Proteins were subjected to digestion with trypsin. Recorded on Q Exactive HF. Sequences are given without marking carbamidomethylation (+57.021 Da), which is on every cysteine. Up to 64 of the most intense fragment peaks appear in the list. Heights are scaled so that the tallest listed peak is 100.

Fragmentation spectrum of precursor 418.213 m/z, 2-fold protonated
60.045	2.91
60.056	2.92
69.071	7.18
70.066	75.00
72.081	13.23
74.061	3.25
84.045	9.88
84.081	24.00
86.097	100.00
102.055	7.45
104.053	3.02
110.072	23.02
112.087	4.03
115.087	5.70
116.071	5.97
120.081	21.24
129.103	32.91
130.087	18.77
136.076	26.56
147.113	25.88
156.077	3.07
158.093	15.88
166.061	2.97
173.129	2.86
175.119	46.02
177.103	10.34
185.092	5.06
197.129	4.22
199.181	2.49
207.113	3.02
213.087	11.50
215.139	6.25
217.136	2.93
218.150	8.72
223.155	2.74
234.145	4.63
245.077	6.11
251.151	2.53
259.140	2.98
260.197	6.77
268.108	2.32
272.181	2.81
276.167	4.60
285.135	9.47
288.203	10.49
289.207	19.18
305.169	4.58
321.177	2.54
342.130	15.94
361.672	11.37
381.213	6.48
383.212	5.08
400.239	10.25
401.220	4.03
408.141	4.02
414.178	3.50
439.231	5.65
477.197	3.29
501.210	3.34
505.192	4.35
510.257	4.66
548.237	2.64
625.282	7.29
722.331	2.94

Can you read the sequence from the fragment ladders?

Taking the precursor at m/z 418.213 with its charge of 2+, we get a neutral mass of 834.411 Da.

For the y series, read from the C-terminus and start from water plus a proton (19.018):
y1 147.113: +128.095 = K
y2 218.150: +71.037 = A
y3 381.213: +163.063 = Y
y4 510.257: +129.044 = E
y5 625.282: +115.025 = D
y6 722.331: +97.049 = P
Remainder from the last y ion to MH+: 113.09 = L/I

Sequence matched: IPDEYAK (theoretical mass 834.412 Da). These steps cannot tell L from I.

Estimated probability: 0.99
Assignments: 86.097 (imm L/I) | 70.066 (imm P) | 129.103 (y1-H2O+) | 136.076 (imm Y) | 147.113 (y1+) | 84.081 (imm K-NH3) | 130.087 (y1-NH3+) | 342.130 (int PDE) | 213.087 (int PD) | 361.672 (y6++) | 84.045 (imm E-H2O) | 218.150 (y2+) | 102.055 (imm E) | 625.282 (y5+) | 381.213 (y3+) | 245.077 (int DE) | 185.092 (int PD-CO) | 510.257 (y4+) | 505.192 (int PDEY) | 408.141 (int DEY) | 722.331 (y6+)